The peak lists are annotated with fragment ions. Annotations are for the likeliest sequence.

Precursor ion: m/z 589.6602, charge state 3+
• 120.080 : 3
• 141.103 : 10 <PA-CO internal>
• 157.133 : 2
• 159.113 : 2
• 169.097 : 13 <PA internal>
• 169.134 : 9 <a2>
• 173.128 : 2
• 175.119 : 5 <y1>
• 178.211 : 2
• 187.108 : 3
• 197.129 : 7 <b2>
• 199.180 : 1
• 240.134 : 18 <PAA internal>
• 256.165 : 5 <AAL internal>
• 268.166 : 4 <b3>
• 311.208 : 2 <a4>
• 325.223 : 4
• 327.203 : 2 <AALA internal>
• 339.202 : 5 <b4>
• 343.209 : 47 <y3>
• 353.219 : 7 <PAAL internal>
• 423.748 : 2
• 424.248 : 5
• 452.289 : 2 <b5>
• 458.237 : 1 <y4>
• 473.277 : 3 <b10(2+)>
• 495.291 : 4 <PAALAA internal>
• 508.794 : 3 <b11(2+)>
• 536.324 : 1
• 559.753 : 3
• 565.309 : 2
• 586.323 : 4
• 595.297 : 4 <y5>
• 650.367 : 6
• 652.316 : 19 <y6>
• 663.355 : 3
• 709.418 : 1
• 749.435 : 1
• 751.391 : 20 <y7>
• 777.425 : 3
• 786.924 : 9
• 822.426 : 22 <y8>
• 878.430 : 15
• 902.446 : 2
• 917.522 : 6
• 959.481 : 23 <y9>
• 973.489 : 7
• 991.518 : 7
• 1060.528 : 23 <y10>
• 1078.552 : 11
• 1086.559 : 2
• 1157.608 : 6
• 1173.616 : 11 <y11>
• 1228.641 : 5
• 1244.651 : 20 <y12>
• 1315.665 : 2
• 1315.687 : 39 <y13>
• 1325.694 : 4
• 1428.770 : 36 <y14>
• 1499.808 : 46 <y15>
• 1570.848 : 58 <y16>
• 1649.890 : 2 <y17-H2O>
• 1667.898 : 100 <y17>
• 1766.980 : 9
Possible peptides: {"VPAALAALTHAVGHDPAR": 0.99}
Modified residues: none | Elemental formula: C78H127N25O22 | Precursor mass error: +0.0 ppm | Matched intensity: 81% | Bonds covered: 16 of 17 | Source protein: Hypoxia up-regulated protein 1 (LOC113508064, A0A7E5X2D5) | Protein positions: 380-397 | Protein's organism: Trichoplusia ni | Residues the ladder does not order: P16-A17

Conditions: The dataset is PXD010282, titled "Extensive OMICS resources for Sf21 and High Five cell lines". The study's record names Spodoptera frugiperda and Trichoplusia ni. Conditions of this sample: strain: High Five; material: cells; extract: tryptic peptides, high pH reversed-phase prefractionated; method: MaxQuant Andromeda peak list, HCD FTMS. Digestion protease: trypsin. The software merged each recognised isotope cluster into one peak at charge 1.